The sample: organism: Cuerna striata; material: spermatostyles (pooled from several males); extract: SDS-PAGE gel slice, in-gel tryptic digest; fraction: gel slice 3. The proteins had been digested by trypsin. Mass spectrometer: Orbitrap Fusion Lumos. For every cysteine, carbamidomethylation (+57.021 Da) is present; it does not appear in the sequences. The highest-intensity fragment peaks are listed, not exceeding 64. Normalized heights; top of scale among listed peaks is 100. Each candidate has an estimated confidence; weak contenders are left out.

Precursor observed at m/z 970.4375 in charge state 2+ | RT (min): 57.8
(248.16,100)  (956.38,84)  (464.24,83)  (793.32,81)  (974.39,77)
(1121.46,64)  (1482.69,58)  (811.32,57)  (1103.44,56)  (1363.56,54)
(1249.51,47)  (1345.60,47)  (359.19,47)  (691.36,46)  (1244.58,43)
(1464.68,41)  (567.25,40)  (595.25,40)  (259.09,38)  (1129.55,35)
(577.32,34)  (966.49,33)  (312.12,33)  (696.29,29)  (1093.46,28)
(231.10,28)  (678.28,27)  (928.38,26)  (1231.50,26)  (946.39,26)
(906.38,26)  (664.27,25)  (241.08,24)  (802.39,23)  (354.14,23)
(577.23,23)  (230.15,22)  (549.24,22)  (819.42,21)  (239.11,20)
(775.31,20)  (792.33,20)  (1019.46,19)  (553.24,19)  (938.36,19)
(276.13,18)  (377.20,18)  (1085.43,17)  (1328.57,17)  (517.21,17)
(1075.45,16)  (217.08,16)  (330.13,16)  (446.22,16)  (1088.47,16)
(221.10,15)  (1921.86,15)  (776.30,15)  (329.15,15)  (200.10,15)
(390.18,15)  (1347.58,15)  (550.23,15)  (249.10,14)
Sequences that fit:
* EEAQHTDYFQNLSETK [very strong, 99%]
Formula: C83H122N22O32
Calculated mass: 1938.8595 Da
Mass error: +0.5 ppm
Bond coverage: 13 of 15
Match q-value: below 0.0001
Precursor neutral mass: 1938.860 Da
Identified fragments: 248.16 is y2; 956.38 is b8-H2O; 464.24 is y4; 793.32 is b7-H2O; 974.39 is b8; 1121.46 is b9; 1482.69 is y12; 811.32 is b7; 1103.44 is b9-H2O; 1363.56 is b11; 1249.51 is b10; 359.19 is y3-H2O; 691.36 is y6; 1244.58 is y10; 1464.68 is y12-H2O; 567.25 is a5; 595.25 is b5; 259.09 is b2; 1129.55 is y9; 577.32 is y5; 966.49 is y8; 312.12 is b3-H2O; 696.29 is b6; 1093.46 is a9; 231.10 is a2; 678.28 is b6-H2O; 1231.50 is b10-H2O; 946.39 is a8; 241.08 is b2-H2O; 802.39 is y7-NH3; 354.14 is int(HTD); 577.23 is b5-H2O; 230.15 is y2-H2O; 819.42 is y7; 239.11 is int(HT); 553.24 is int(YFQN); 276.13 is int(FQ); 377.20 is y3; 517.21 is int(HTDY); 217.08 is int(TD); 330.13 is b3; 446.22 is y4-H2O; 221.10 is int(HT-H2O); 329.15 is int(EAQ); 200.10 is int(AQ); 390.18 is int(FQN)